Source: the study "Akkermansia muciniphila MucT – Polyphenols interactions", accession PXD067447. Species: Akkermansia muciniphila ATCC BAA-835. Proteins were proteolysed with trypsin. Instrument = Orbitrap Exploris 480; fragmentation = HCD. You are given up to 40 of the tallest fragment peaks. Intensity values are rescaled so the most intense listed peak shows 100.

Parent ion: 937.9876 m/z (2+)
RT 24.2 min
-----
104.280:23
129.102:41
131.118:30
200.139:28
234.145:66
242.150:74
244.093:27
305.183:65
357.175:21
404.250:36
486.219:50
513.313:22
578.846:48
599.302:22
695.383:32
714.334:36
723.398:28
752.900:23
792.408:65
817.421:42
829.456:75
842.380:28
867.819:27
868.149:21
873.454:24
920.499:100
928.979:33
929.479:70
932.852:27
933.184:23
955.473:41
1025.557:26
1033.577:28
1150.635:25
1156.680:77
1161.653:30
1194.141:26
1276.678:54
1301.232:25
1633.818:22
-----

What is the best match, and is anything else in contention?
LQEDIDQIKSATEVASK
Confidence: confident
Alternatives: none

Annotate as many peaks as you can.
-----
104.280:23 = unassigned
129.102:41 = y1-H2O
131.118:30 = unassigned
200.139:28 = unassigned
234.145:66 = y2
242.150:74 = b2
244.093:27 = int DQ
305.183:65 = y3
357.175:21 = int IDQ
404.250:36 = y4
486.219:50 = b4
513.313:22 = unassigned
578.846:48 = unassigned
599.302:22 = b5
695.383:32 = y13^2
714.334:36 = b6
723.398:28 = unassigned
752.900:23 = y14^2
792.408:65 = y8
817.421:42 = y15^2
829.456:75 = unassigned
842.380:28 = b7
867.819:27 = unassigned
868.149:21 = unassigned
873.454:24 = unassigned
920.499:100 = y9
928.979:33 = p-H2O^2
929.479:70 = p-NH3^2
932.852:27 = unassigned
933.184:23 = unassigned
955.473:41 = b8
1025.557:26 = unassigned
1033.577:28 = y10
1150.635:25 = unassigned
1156.680:77 = unassigned
1161.653:30 = y11
1194.141:26 = unassigned
1276.678:54 = y12
1301.232:25 = unassigned
1633.818:22 = y15
-----

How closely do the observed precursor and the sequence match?
Computed m/z 937.9889, giving -1.4 ppm error.